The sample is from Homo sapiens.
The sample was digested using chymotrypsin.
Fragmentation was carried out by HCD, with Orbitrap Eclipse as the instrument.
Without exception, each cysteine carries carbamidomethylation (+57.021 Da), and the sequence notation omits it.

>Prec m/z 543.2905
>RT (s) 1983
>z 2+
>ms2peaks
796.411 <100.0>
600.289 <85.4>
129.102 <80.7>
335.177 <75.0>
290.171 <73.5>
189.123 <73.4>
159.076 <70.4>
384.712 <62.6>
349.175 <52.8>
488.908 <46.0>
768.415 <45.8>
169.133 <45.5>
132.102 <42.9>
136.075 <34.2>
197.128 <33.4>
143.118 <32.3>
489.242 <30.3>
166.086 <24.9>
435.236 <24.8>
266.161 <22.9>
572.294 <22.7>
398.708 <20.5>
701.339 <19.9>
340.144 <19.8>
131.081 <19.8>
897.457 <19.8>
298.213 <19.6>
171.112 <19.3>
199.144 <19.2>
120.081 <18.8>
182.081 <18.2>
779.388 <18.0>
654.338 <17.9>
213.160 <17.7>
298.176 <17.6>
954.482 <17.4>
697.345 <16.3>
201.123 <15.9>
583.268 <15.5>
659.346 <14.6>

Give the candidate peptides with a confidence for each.
1. HKGNYPVTGL [0.98]

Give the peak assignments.
internal TG-CO 131.081
y1 132.102
imm. Y 136.075
internal TG 159.076
internal PV-CO 169.133
y2-H2O 171.112
y2 189.123
internal PV 197.128
internal VT 201.123
b2 266.161
y3 290.171
internal PVT 298.176
b6²⁺ 349.175
b7²⁺ 398.708
a5 572.294
b5-NH3 583.268
b5 600.289
b6 697.345
a7 768.415
b7-NH3 779.388
b7 796.411
b8 897.457
b9 954.482

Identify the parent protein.
Vacuolar protein sorting-associated protein 11 homolog (VPS11, Q9H270), residues 183 to 192.

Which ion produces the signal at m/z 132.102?
The peak at m/z 132.102 is y1: the last residue (L), charge 1+.